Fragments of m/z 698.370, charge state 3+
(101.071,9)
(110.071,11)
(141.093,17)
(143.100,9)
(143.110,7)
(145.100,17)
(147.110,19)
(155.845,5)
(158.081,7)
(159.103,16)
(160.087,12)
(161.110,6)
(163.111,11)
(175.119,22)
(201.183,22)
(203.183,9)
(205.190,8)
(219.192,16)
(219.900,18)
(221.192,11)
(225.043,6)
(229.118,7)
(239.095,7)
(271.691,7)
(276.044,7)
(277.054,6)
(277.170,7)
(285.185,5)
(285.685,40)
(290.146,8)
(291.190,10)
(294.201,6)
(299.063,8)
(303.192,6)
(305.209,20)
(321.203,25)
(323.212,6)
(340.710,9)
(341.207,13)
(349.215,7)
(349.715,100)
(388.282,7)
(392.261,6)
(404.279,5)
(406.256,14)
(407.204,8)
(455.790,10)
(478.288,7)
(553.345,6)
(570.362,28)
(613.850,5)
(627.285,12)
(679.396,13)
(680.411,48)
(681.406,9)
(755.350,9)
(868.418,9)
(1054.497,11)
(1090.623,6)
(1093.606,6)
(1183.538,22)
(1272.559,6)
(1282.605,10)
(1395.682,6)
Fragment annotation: 175.119 [y1 +R], 290.146 [y2 +D], 627.285 [y5 +AHE], 755.350 [y6 +Q], 868.418 [y7 +I], 1054.497 [y9 +AD], 1183.538 [y10 +E], 1282.605 [y11 +V], 1395.682 [y12 +L], 570.362 [b2 +K(itraq8)H], 285.685 [b2 2+], 349.715 [b3 2+ +Q], 406.256 [b4 2+ +L], 455.790 [b5 2+ +V], 553.345 [b2-NH3], 277.170 [b2-NH3 2+], 680.411 [b3-H2O], 681.406 [b3-NH3], 340.710 [b3-H2O 2+], 341.207 [b3-NH3 2+], 229.118 [int VE], 101.071 [imm Q], 110.071 [imm H], 305.209 [tag ion]
Match: K(itraq8)HQLVEADIQAHEDR
How sure: moderate, 70%
Next best: (itraq8)-KHQLVEADIQAHEDR (very low, 25%)
Localization is not certain.
Protein match: Spectrin alpha chain (C7M84_018870, A0A3R7LUE4)
Position in protein: 1647-1661
Protein's organism: Penaeus vannamei
Neutral mass: 2092.088 Da

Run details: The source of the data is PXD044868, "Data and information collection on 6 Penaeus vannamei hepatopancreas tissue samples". Organism: Penaeus vannamei. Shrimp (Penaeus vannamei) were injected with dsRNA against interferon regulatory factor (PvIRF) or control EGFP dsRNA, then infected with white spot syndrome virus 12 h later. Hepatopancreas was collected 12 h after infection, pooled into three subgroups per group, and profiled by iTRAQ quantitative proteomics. The sample: material: hepatopancreas; treatment: white spot syndrome virus infection; time: 12 h post infection. Digestion was done with trypsin. Source instrument: Q Exactive HF.